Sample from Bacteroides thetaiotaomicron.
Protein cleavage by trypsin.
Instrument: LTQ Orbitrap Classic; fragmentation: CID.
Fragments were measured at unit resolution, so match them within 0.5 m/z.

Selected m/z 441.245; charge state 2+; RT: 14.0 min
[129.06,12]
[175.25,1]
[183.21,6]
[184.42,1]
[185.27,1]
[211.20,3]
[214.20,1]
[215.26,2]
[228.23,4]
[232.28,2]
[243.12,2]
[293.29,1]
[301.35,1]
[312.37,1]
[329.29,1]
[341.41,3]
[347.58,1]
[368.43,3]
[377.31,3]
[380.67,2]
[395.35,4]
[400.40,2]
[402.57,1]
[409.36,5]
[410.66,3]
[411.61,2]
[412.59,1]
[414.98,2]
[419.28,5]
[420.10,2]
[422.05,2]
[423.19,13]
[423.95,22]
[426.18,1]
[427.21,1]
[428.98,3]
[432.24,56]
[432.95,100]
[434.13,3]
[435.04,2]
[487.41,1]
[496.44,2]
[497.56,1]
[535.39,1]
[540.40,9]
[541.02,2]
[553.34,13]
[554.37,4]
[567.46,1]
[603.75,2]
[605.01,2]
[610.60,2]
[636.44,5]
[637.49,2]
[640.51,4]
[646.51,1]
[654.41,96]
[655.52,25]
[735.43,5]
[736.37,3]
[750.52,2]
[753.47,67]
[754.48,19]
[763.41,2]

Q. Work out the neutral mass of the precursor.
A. With 1.00728 as the proton mass, (m/z − 1.00728) × 2 = 880.475 Da.

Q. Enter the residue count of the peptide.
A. Residues: 8.

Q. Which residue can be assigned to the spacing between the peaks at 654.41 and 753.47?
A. The residue mass of valine (V) is 99.07, which matches the gap of 99.06.

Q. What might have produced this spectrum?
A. KVTGTYGR
Reliability: 99%

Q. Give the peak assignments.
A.
mz,ion
395.35,y3 +YGR
553.34,y5 +GT
654.41,y6 +T
753.47,y7 +V
228.23,b2 +KV
215.26,y2-NH3
636.44,y6-H2O
735.43,y7-H2O
211.20,b2-NH3
432.24,parent-H2O(2+)
554.37,y5 13C
637.49,y6-H2O 13C
655.52,y6 13C
754.48,y7 13C

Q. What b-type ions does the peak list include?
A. b2.

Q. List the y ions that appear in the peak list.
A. y3, y5, y6 and y7.

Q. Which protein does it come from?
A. Nitrogen-fixing protein NifU (BatF92_14440, A0A0P0FRP9), residues 210 to 217; the same sequence is also encoded elsewhere (other genes: 1).

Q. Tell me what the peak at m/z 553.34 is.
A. The m/z 553.34 peak is y5, meaning the last 5 residues (GTYGR), charge 1+.